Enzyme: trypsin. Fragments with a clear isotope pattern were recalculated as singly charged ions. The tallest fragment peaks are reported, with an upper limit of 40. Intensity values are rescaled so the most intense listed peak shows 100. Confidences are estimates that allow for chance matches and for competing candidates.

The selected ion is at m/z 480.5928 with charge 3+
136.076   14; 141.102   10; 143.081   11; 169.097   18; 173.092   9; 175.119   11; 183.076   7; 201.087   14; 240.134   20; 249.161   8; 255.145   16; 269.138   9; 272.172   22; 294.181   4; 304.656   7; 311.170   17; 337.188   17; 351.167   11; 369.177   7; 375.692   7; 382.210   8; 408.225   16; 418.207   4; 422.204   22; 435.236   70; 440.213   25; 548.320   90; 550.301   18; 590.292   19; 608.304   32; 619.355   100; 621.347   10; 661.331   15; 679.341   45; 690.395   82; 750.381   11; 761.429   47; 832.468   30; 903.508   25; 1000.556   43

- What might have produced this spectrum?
  1) EAAPAPAAAAALYPR (near certain)

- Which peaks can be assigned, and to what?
  136.076 -> immonium Y, 141.102 -> int. AP-CO, 143.081 -> int. AA, 169.097 -> int. AP, 173.092 -> a2, 175.119 -> y1, 183.076 -> b2-H2O, 201.087 -> b2, 240.134 -> int. AAP, 255.145 -> y2-NH3, 272.172 -> y2, 311.170 -> int. AAPA, 337.188 -> y6-NH3²⁺, 351.167 -> b4-H2O, 369.177 -> b4, 382.210 -> int. PAAAA, 408.225 -> y8-NH3²⁺, 418.207 -> y3-NH3, 422.204 -> b5-H2O, 435.236 -> y3, 440.213 -> b5, 548.320 -> y4, 590.292 -> b7-H2O, 608.304 -> b7, 619.355 -> y5, 661.331 -> b8-H2O, 679.341 -> b8, 690.395 -> y6, 750.381 -> b9, 761.429 -> y7, 832.468 -> y8, 903.508 -> y9, 1000.556 -> y10

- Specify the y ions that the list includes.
  y1, y2, y3, y4, y5, y6, y7, y8, y9 and y10.

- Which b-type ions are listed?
  b2, b4, b5, b7, b8 and b9.

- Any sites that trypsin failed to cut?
  No, none.